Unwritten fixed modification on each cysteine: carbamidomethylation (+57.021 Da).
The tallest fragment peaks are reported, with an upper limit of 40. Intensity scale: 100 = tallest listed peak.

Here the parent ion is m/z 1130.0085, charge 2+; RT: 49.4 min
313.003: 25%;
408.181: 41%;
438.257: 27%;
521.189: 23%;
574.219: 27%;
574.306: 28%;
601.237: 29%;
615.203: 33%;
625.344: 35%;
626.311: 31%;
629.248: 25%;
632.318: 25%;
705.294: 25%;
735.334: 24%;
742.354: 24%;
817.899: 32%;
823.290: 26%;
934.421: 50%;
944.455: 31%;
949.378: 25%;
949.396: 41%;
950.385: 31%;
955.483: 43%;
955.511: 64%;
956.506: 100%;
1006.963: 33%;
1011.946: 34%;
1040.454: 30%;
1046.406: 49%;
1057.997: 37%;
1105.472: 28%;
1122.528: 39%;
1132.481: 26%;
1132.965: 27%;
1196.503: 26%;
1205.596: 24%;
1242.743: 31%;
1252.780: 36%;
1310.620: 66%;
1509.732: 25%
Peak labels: 955.511 y8, 1310.620 y11 +PEE, 1509.732 y13 +QA, 949.378 b10, 601.237 b7-H2O
Call: SCGAGSVMQAPEEPPPDQVFR
Probability: 0.60
Alternatives: n/a
Measured neutral mass: 2258.002 Da

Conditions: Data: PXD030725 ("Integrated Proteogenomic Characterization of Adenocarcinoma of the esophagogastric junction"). The biological material was derived from Homo sapiens. The sample: material: esophagogastric junction tissue. Enzyme: trypsin. Recorded on autoflex.